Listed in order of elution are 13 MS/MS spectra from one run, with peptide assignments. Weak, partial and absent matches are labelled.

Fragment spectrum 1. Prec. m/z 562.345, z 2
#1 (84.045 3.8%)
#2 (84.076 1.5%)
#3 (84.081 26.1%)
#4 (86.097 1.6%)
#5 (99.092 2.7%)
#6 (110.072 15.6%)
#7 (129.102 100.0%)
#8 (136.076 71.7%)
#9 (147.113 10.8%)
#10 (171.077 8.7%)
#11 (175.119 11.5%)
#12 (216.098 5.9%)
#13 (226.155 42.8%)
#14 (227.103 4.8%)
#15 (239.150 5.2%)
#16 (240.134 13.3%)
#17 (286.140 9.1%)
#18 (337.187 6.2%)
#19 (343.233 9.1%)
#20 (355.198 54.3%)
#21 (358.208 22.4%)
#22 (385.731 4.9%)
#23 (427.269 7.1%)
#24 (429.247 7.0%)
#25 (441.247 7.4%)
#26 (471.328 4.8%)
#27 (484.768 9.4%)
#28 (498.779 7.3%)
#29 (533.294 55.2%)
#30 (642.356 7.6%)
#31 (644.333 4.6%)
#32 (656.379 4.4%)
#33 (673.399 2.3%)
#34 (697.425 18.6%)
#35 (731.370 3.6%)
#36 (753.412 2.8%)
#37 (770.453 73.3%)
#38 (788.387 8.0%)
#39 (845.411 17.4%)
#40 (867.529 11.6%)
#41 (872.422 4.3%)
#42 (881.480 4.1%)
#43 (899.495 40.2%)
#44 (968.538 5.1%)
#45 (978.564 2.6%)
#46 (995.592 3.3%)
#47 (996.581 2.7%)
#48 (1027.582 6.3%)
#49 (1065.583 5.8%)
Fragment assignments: y1+ = 147.11, y3+ = 343.23, y4+ = 471.33, y6+ = 697.43, y8+ = 867.53, y9+ = 995.59, b4+ = 427.27, y1-H2O+ = 129.10, y9-NH3+ = 978.56, b2-H2O+ = 239.15, b2-NH3+ = 240.13, immonium E-H2O = 84.05, immonium K-NH3 = 84.08
Suggested sequence: KQAVPEKPVK
Est. probability: 90%
Monoisotopic mass: 1122.6761 Da
Organism: Mus musculus
Probable co-eluting peptide: GGYGGSSQAPNK, charge 2, m/z 561.76; its peaks: y3+ = 358.21, y4+ = 429.25, y6+ = 644.33, y7+ = 731.37, y8+ = 788.39, y9+ = 845.41

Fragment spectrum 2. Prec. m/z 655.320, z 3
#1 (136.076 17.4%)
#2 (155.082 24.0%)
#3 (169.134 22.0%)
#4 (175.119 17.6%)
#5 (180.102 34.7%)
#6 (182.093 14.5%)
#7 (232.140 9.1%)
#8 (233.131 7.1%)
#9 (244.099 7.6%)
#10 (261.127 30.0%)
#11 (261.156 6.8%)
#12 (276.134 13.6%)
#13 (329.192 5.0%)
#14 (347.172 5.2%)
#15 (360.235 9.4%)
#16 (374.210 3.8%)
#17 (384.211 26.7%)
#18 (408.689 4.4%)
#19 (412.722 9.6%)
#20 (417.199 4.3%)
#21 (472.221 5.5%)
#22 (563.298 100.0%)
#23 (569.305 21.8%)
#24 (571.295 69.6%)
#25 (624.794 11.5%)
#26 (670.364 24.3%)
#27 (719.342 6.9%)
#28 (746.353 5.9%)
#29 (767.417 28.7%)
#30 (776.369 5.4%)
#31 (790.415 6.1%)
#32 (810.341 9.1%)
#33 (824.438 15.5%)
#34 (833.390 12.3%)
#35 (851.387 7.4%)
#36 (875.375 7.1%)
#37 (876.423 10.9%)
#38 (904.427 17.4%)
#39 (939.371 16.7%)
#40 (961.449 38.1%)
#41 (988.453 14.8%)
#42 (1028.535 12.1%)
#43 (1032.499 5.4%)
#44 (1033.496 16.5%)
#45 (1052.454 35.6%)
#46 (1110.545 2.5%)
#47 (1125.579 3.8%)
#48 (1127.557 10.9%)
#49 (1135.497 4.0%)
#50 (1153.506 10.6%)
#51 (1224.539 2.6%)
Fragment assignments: none
Suggested sequence: no peptide assigned

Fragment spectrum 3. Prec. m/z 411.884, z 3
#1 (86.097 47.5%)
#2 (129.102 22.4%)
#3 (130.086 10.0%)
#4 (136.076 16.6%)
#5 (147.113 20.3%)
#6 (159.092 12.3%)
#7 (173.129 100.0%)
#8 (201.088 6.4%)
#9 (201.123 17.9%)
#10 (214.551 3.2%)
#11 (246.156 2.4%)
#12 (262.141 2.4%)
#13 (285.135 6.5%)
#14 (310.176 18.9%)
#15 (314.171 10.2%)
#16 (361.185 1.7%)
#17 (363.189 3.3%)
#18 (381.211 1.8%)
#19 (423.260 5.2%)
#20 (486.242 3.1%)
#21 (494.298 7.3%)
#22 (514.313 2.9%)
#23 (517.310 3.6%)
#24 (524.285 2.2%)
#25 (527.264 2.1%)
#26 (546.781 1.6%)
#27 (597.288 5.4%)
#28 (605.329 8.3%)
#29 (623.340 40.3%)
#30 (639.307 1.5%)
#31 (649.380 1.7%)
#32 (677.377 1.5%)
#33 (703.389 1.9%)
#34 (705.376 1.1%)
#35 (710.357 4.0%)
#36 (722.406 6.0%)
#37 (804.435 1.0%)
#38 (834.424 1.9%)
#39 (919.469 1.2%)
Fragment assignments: y1+ = 147.11, y4+ = 517.31, y5+ = 703.39, y6+ = 804.44, y7+ = 919.47, y8++ = 524.29, y1-H2O+ = 129.10, y1-NH3+ = 130.09, immonium W = 159.09
Suggested sequence: WKDTWDRVK
Est. probability: 90%
Monoisotopic mass: 1232.6302 Da
Organism: Mus musculus
Probable co-eluting peptide: IFHELTQTDK, charge 3, m/z 411.22; its peaks: y2+ = 262.14, y3+ = 363.19, b4+ = 527.26, y6+ = 705.38, y7+ = 834.42

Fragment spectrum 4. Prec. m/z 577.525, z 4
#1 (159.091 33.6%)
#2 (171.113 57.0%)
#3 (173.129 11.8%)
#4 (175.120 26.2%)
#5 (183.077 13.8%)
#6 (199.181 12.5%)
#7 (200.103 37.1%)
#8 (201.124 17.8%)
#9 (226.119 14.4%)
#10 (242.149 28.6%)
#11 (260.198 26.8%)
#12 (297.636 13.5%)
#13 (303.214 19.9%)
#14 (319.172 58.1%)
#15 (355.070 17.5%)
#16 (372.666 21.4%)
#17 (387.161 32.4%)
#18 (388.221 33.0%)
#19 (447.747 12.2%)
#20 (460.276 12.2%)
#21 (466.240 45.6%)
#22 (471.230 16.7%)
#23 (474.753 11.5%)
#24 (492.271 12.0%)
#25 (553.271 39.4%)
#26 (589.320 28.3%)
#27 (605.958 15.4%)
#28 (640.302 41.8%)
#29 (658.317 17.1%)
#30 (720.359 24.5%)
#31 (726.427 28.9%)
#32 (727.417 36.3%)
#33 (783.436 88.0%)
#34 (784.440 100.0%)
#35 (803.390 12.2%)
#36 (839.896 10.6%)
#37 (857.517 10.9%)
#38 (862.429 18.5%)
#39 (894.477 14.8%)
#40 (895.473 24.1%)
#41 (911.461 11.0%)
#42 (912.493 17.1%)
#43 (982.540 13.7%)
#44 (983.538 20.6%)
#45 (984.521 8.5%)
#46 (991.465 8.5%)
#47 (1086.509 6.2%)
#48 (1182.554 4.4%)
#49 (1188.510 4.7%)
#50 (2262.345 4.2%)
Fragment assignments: y2+ = 260.20, y4+ = 460.28, y5+ = 589.32, y6+ = 720.36, y8+ = 862.43, y9+ = 991.47, y15++ = 839.90, b3+ = 387.16, b6++ = 372.67, b10+ = 1188.51
Suggested sequence: RDDNKDIDSEKEAAMEAEIK
Est. probability: 99%
Monoisotopic mass: 2306.0696 Da
Organism: Mus musculus

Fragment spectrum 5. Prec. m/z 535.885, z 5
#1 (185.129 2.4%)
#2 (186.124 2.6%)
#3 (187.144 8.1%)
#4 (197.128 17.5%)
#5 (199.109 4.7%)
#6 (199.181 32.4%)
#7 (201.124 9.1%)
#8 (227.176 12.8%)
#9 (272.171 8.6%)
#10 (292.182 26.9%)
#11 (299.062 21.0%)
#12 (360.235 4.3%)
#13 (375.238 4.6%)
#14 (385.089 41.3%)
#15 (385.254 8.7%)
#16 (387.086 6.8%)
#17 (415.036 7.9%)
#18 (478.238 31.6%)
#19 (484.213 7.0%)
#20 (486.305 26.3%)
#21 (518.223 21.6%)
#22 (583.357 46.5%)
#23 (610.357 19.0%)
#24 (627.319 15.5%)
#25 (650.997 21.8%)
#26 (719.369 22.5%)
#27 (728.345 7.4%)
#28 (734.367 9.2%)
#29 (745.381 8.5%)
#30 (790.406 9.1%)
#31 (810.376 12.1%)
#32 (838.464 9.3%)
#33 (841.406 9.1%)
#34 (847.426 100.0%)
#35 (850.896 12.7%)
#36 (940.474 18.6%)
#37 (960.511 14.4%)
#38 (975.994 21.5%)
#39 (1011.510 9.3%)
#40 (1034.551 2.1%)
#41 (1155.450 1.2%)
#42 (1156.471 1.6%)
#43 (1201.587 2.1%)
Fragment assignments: y2+ = 272.17, y3+ = 385.25, y4+ = 486.31, y5+ = 583.36, y5++ = 292.18, b11+ = 1201.59, b18++ = 940.47, b18+++ = 627.32, b19++ = 975.99, b19+++ = 651.00, b20++ = 1011.51, b13-NH3++ = 719.37
Suggested sequence: AVVHEPREGPEPRPEGAAAAAPTLPR
Est. probability: 90%
Monoisotopic mass: 2674.3939 Da
Organism: Mus musculus

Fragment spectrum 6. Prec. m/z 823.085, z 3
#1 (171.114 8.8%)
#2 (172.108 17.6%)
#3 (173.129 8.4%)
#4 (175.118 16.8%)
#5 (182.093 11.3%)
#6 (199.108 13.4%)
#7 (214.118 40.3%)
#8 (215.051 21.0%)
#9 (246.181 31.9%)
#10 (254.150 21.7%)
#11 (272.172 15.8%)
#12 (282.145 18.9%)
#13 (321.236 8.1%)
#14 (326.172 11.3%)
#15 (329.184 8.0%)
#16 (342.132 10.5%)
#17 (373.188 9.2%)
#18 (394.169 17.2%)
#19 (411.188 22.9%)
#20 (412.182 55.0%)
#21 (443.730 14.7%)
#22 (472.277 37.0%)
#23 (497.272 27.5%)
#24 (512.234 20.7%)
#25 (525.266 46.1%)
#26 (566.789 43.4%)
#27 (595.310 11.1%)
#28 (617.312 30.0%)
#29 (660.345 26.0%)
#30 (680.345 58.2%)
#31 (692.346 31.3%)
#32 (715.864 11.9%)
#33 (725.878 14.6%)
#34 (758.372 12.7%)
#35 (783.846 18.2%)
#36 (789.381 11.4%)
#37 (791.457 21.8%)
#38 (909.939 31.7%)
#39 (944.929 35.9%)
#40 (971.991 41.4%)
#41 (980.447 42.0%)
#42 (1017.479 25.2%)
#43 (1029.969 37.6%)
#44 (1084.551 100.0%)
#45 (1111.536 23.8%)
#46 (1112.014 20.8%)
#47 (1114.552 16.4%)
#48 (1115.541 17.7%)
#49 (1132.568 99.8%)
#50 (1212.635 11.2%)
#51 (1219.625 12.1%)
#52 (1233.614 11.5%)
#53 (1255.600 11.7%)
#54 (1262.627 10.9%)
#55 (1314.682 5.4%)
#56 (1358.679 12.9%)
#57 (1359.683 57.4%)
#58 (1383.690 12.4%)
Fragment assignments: y2+ = 246.18, y4+ = 472.28, y8++ = 443.73, y10+ = 1084.55, y11+ = 1212.64, y13++ = 725.88, y17++ = 971.99, b4+ = 412.18, b5+ = 525.27, b7+ = 789.38, b9+ = 1017.48, b11+ = 1255.60, b12+ = 1383.69, b12++ = 692.35, b20++ = 1111.54, b4-H2O+ = 394.17, a5+ = 497.27, internal PEV = 326.17, internal PTPES = 512.23
Suggested sequence: [Gln->pyro-Glu]-QGKDIYTIDHTKPTPESTPEVK
Est. probability: 90%
Monoisotopic mass: 2466.2278 Da
Organism: Mus musculus

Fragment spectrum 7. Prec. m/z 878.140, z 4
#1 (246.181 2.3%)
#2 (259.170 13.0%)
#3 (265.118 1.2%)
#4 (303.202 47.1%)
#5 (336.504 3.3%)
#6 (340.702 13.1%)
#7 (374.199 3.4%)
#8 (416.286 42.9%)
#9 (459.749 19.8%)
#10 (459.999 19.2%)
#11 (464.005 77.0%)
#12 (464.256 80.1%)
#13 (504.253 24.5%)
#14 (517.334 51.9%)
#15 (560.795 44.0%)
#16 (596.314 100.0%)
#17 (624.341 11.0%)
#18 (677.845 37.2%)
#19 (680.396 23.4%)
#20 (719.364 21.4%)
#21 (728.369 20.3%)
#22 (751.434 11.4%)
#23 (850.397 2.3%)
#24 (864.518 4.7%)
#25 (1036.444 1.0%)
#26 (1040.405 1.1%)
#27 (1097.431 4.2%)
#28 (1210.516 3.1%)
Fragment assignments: none
Suggested sequence: unknown

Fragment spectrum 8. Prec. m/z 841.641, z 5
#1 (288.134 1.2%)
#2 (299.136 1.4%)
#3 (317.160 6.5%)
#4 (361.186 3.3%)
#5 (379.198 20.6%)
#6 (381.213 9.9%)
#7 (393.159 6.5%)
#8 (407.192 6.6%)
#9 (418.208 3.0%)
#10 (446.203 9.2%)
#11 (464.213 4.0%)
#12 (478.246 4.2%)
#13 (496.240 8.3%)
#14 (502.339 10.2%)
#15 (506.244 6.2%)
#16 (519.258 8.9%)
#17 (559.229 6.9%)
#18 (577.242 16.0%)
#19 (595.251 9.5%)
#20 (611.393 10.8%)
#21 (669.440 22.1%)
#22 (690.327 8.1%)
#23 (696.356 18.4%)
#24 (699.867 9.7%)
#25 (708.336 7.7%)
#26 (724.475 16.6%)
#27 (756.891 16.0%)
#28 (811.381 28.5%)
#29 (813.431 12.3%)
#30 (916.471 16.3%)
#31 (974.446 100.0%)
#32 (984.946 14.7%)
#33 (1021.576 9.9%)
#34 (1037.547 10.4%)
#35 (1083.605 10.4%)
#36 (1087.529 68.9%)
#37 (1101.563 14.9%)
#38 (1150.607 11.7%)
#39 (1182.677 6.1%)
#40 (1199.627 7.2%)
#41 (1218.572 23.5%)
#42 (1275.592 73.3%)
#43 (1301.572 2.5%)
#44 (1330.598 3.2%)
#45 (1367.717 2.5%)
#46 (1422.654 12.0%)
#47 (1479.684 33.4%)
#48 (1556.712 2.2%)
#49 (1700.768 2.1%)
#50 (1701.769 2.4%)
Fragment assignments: y6+ = 669.44, y14++ = 699.87, y15++ = 756.89, y16++ = 813.43, b4+ = 502.34, b15++ = 916.47, b18++ = 1101.56, b10-NH3+ = 1218.57, b20-H2O++ = 1199.63
Suggested sequence: KFLIPDYNDEIRQAQLQELTYLNGGSENADVPVVR[Methyl]GK
Est. probability: 55%
Probable co-eluting peptide: TTGFGMIYDSLDYAK, charge 2, m/z 841.39; its peaks: y3+ = 381.21, b4+ = 407.19, b5+ = 464.21, y4+ = 496.24, b6+ = 595.25, y6+ = 696.36, b7+ = 708.34, y7+ = 811.38, y8+ = 974.45, y9+ = 1087.53, y11+ = 1275.59, b12+ = 1301.57, y12+ = 1422.65, y13+ = 1479.68

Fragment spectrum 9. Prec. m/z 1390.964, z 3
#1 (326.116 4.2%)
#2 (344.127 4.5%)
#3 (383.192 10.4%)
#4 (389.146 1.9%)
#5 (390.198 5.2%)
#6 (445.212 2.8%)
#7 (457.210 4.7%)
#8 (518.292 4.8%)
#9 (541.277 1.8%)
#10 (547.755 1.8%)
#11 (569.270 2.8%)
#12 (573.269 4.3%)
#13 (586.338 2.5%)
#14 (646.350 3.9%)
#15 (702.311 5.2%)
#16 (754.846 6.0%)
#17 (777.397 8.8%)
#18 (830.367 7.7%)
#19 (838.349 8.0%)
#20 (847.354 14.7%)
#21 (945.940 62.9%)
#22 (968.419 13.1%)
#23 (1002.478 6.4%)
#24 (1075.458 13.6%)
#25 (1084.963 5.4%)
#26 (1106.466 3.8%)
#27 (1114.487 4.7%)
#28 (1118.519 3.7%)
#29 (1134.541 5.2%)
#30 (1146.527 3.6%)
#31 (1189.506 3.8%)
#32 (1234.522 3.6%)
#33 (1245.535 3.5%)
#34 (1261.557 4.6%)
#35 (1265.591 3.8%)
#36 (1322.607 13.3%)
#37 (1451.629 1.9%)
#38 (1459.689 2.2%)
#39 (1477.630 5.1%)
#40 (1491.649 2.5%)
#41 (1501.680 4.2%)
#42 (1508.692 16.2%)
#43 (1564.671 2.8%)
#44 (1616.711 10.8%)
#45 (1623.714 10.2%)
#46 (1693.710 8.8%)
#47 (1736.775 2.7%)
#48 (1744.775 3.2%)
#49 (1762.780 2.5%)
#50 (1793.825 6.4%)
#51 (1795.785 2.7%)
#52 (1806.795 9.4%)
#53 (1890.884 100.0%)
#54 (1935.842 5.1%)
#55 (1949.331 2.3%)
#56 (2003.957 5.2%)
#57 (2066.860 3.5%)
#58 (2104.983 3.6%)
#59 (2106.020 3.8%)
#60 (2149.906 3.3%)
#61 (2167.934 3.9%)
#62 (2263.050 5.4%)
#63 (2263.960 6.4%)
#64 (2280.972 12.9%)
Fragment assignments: y3+ = 390.20, y4+ = 518.29, y5+ = 646.35, y6+ = 777.40, y9+ = 1134.54, y10+ = 1265.59, y11+ = 1322.61, y12+ = 1508.69, y12++ = 754.85, y13+ = 1623.71, y14+ = 1736.78, y15+ = 1793.83, y16+ = 1890.88, y16++ = 945.94, y17+ = 2003.96, y17++ = 1002.48, y18+ = 2104.98, y19++ = 1118.52, b4+ = 445.21, b5+ = 573.27, b6+ = 702.31, b7+ = 830.37, b10+ = 1146.53, b11+ = 1261.56, b13+ = 1477.63, b14+ = 1564.67, b15+ = 1693.71, b15++ = 847.35, b16+ = 1806.80, b17+ = 1935.84, b17++ = 968.42, b18+ = 2066.86, b19+ = 2167.93, b20+ = 2280.97, y12-NH3+ = 1491.65, b15-H2O++ = 838.35, b19-H2O+ = 2149.91, b19-H2O++ = 1075.46, b20-NH3+ = 2263.96, internal PGLD = 383.19, internal MEQ = 389.15, internal PGLDW = 569.27
Suggested sequence: LAMEQEQMGKDESSEIEMTIPGLDWGMEEVMQKDQK
Est. probability: 99%
Monoisotopic mass: 4169.8612 Da
Organism: Mus musculus

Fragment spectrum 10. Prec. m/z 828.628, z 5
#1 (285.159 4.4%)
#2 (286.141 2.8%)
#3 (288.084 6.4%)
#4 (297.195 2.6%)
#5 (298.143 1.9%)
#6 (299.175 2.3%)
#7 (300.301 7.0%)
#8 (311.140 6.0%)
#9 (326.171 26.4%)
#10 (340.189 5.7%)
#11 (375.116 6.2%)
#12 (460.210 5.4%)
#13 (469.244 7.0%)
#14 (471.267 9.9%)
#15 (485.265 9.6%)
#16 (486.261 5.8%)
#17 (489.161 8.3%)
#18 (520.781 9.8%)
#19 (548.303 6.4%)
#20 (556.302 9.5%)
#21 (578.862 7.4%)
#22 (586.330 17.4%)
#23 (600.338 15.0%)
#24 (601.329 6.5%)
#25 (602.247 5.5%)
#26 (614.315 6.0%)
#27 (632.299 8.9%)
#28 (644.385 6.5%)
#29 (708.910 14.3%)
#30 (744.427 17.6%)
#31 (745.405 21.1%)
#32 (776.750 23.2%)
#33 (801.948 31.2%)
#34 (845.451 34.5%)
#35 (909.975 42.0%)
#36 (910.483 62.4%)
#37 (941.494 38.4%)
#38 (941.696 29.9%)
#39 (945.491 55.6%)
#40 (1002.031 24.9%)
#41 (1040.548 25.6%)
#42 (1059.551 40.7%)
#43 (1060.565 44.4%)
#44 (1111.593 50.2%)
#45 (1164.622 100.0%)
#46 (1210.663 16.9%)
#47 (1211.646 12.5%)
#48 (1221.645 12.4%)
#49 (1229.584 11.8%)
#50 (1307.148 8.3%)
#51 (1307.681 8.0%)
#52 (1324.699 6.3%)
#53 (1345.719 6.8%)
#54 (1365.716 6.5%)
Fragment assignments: y10++ = 578.86, y12++ = 708.91, y13++ = 744.43, y14++ = 801.95, y15++ = 845.45, y16++ = 909.98, y17++ = 945.49, y18++ = 1002.03, y19++ = 1059.55, y21++ = 1164.62, y21+++ = 776.75, b9++ = 485.27, b10+ = 1040.55, b10++ = 520.78, b11+ = 1111.59, b11++ = 556.30, b12+ = 1210.66, b13+ = 1324.70, b13-NH3+ = 1307.68, internal AVN = 285.16, internal GDL = 286.14, internal DGD = 288.08, internal ANI = 299.18, internal DLP = 326.17, internal SDGD = 375.12, y16++ 13C = 910.48
Suggested sequence: YLLSHGANIAAVNSDGDLPLDLAESDAMEGLLKAEITRR
Est. probability: 90%
Monoisotopic mass: 4138.1005 Da
Organism: Mus musculus

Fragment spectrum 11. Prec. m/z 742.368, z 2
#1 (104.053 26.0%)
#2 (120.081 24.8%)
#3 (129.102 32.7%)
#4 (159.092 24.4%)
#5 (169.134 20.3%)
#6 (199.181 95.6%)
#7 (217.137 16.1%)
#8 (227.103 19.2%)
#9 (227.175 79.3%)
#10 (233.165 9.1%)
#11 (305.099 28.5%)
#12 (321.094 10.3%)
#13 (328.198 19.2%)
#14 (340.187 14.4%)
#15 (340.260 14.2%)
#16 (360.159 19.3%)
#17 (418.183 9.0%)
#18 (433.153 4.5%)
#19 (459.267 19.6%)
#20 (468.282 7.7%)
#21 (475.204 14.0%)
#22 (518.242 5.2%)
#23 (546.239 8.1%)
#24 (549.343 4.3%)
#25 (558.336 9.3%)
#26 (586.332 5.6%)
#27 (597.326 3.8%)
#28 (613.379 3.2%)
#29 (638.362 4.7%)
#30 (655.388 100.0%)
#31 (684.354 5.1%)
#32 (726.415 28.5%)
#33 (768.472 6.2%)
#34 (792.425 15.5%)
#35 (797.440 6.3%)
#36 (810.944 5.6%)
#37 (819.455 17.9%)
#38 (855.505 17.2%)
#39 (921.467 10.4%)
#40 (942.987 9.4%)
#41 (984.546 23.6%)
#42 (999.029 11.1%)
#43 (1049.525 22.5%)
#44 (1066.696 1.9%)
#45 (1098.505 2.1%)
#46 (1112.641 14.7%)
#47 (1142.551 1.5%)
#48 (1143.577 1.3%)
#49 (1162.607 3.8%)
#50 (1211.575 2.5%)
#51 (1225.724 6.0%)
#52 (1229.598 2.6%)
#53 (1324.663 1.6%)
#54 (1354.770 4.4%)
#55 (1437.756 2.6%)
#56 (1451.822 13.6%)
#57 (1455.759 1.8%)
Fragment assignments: none
Suggested sequence: no reliable match

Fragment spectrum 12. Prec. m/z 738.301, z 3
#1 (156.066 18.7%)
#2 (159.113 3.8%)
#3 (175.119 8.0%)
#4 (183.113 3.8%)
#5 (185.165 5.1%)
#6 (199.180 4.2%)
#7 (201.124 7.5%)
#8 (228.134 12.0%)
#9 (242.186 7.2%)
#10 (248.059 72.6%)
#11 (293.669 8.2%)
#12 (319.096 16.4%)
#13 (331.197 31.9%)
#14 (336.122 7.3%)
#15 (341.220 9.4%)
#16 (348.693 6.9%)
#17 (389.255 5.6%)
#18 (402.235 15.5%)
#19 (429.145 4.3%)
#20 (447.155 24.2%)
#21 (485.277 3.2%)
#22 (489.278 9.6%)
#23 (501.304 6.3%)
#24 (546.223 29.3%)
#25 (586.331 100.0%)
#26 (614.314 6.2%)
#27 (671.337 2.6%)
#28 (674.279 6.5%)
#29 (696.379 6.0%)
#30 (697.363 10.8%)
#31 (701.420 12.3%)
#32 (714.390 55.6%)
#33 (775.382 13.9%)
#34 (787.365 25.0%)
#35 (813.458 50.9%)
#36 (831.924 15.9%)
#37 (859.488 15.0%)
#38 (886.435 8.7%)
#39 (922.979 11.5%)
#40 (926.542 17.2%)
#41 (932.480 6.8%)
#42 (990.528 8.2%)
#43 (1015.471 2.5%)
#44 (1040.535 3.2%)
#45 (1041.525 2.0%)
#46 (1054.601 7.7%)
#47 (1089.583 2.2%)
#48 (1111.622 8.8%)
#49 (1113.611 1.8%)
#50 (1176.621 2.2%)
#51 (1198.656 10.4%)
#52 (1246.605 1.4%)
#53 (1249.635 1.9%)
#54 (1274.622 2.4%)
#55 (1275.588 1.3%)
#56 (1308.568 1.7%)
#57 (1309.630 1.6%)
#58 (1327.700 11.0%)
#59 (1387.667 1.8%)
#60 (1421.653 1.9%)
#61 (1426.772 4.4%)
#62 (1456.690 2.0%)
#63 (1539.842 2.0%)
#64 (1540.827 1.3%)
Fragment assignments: none
Suggested sequence: unknown
Several fragments fit a peptide of similar m/z: IKFPNFRDSWNSGIISVMSALSVAPSK, charge 4, m/z 738.64; its peaks: b2+ = 242.19, y3+ = 331.20, b3+ = 389.26, y4+ = 402.24, y5+ = 501.30, y7+ = 701.42, y9+ = 859.49, y10+ = 990.53, y12+ = 1176.62

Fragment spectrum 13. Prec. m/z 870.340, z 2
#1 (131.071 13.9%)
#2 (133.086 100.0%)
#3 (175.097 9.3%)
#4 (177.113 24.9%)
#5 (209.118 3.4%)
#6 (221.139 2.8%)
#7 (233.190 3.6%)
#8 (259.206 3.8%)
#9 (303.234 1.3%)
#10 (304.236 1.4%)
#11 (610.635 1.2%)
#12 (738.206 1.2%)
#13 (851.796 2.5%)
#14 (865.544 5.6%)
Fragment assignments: none
Suggested sequence: no reliable match

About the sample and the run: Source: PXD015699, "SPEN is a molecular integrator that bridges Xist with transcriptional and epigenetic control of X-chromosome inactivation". The sample analysed here came from Mus musculus. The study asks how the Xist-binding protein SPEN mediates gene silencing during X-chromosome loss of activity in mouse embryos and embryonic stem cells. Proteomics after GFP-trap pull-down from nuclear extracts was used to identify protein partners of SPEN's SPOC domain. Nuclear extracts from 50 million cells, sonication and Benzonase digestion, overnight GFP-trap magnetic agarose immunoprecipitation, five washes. Sample conditions: material: nuclear extract; extract: GFP-trap immunoprecipitate. Protease for the digest: trypsin. Mass spectrometer: Q Exactive HF-X. Fragmentation method: HCD.